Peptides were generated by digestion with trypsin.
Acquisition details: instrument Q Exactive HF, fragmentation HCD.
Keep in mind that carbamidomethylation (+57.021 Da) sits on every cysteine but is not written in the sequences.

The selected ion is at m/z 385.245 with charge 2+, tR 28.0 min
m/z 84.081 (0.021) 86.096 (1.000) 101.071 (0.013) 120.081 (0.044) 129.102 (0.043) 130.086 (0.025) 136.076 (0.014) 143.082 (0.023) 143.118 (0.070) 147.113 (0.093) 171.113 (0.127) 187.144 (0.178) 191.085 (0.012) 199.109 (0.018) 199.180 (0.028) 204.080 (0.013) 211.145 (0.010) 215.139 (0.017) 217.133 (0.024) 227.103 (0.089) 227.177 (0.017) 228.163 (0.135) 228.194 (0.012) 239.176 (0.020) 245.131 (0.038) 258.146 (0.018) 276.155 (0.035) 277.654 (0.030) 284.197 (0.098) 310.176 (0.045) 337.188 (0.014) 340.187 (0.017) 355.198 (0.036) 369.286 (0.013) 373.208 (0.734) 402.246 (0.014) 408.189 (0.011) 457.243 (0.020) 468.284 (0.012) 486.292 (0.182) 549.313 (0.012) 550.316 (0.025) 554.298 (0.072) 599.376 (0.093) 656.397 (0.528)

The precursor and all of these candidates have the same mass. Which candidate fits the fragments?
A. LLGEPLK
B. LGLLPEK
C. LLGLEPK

B, LGLLPEK. The b and y ion matches total 5 for A, 8 for B and 6 for C.

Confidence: 0.99
Explained peaks: 86.10: imm(L/I); 373.21: y3; 656.40: y6; 486.29: y4; 171.11: b2; 284.20: b3; 147.11: y1; 599.38: y5; 227.10: int. PE; 143.12: a2; 129.10: y1-H2O; 355.20: y3-H2O; 276.16: y2; 199.18: int. LL-CO; 130.09: y1-NH3; 84.08: imm(K-NH3); 199.11: int. PE-CO; 258.15: y2-H2O; 227.18: int. LL; 340.19: int. LPE; 468.28: y4-H2O; 211.15: int. LP